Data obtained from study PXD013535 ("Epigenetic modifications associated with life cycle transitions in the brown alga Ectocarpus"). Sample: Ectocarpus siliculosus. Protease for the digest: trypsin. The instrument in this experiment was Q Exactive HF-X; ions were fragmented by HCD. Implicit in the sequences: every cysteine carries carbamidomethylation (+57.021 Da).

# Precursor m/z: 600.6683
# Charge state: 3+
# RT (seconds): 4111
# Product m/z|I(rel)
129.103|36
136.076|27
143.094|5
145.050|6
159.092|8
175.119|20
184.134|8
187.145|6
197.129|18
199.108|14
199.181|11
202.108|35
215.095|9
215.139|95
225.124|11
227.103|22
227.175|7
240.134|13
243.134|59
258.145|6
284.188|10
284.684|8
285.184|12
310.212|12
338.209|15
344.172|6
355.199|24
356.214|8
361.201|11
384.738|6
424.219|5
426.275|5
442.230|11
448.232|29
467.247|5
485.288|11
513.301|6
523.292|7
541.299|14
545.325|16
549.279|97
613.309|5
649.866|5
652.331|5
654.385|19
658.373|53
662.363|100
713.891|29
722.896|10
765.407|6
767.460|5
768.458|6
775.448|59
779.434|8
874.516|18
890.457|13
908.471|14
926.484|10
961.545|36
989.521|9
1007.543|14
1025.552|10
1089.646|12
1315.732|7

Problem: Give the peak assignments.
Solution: y1 at 175.119 | y2 at 361.201 | y3 at 448.232 | y4 at 549.279 | y5 at 662.363 | y6 at 775.448 | y7 at 874.516 | y8 at 961.545 | y9 at 1089.646 | y9++ at 545.325 | y11 at 1315.732 | y11++ at 658.373 | y12++ at 722.896 | y13++ at 779.434 | b2 at 243.134 | b3 at 356.214 | b8 at 926.484 | b9 at 1025.552 | y2-NH3 at 344.172 | y11-NH3++ at 649.866 | y12-H2O++ at 713.891 | b2-H2O at 225.124 | b3-H2O at 338.209 | b4-H2O at 467.247 | b8-H2O at 908.471 | b9-H2O at 1007.543 | a2 at 215.139 | internal-EP-CO at 199.108 | internal-LI-CO at 199.181 | internal-EP at 227.103 | internal-LI at 227.175 | internal-EK-H2O at 240.134 | internal-EK at 258.145 | internal-PEK at 355.199 | internal-PEKS at 442.230 | internal-PEKSV at 541.299 | internal-PEKSVI at 654.385 | W immonium at 159.092

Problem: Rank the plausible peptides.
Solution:
- ELIEPEKSVILTSWR - 0.99

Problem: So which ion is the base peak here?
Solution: m/z 662.363 is y5: the last 5 residues (LTSWR), charge 1+.

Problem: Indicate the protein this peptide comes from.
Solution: Uncharacterized protein (Esi_0060_0012, D8LQP8), residues 120 to 134.